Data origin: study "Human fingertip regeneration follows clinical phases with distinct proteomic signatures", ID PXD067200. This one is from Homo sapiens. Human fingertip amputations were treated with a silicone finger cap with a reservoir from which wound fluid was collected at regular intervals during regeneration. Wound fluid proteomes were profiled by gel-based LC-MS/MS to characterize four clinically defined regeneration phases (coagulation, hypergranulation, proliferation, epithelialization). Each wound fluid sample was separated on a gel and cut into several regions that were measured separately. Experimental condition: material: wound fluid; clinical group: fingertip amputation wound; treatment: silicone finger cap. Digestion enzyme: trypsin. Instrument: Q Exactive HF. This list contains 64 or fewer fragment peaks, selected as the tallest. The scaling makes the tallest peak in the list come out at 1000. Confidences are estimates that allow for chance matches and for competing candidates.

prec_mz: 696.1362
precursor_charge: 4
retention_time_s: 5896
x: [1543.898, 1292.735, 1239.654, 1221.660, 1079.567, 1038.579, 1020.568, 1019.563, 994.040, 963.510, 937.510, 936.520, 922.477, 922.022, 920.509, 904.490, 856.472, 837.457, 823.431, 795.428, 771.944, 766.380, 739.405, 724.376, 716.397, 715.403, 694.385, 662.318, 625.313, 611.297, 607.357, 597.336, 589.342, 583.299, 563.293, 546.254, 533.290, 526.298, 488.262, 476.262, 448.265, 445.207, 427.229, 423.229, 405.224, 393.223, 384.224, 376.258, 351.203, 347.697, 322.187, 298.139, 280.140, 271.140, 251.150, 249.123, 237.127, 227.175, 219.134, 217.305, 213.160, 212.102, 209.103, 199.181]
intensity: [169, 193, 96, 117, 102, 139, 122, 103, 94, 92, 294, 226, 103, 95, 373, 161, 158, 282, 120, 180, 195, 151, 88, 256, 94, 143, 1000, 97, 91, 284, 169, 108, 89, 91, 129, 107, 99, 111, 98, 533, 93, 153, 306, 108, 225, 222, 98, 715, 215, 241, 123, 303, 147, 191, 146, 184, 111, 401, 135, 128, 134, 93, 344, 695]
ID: LLSHC[Carbamidomethyl]LLVTLAAHLPAEFTPAVHASL, 0.99
Modifications: carbamidomethylation on C5; Molecular formula: C128H205N33O34S; Monoisotopic mass: 2780.5047 Da; Intensity explained: 66%; Protein: Hemoglobin subunit alpha (HBA1, P69905); Protein positions: 101-126; Taxon: Homo sapiens; Observed mass: 2780.516 Da; Order taken from the database: H4-C5, T9-A12, P15-E17, H23-A24, S25-L26
Identified fragments:
- 694.39: y7
- 199.18: a2
- 476.26: internal-PAVHA
- 227.18: b2
- 920.51: b17++
- 209.10: internal-AH
- 427.23: y4
- 298.14: internal-PAE
- 611.30: b5
- 837.46: b7
- 724.38: b6
- 347.70: y7++
- 936.52: b8
- 405.22: internal-PAVH
- 393.22: internal-LAAH
- 771.94: b14++
- 1292.74: b12
- 249.12: internal-FT
- 795.43: y8
- 445.21: internal-PAEF
- 280.14: internal-AAH
- 251.15: internal-HL
- 715.40: b13++
- 219.13: y2
- 213.16: internal-LV
- 563.29: internal-PAVHAS
- 322.19: internal-AHL
- 1020.57: y20-H2O++
- 823.43: y23+++
- 526.30: y5
- 597.34: y6
- 546.25: internal-PAEFT
- 1019.56: b9-H2O
- 994.04: b18++
- 583.30: a5